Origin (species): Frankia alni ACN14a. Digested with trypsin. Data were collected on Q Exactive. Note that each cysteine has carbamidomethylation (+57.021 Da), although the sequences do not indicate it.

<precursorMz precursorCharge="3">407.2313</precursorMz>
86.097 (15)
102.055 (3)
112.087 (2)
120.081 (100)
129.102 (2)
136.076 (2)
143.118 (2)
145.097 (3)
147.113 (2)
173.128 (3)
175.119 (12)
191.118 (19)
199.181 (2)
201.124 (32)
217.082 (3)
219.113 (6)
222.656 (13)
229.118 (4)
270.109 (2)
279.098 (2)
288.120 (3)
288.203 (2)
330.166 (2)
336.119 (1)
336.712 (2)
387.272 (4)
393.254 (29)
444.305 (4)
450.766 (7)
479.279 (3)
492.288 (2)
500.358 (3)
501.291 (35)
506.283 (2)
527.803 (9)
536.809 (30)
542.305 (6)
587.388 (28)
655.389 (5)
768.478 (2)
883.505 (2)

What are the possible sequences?
1. FATDLLDRLR - 99%

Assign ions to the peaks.
ion	m/z
imm. L/I	86.097
imm. R-17	112.087
imm. F	120.081
y1	175.119
a2	191.118
int DL-28	201.124
int TD	217.082
b2	219.113
y3(2+)	222.656
int DL	229.118
int ATD-18	270.109
int ATD	288.120
y2	288.203
int TDL	330.166
y5(2+)	336.712
y6(2+)	393.254
y3	444.305
y7(2+)	450.766
y8-18(2+)	492.288
y8(2+)	501.291
y9-18(2+)	527.803
y9(2+)	536.809
y4-17	542.305
y5-17	655.389
y6-17	768.478
y7-17	883.505

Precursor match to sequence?
The calculated m/z is 407.2313, so the error is 0.0 ppm.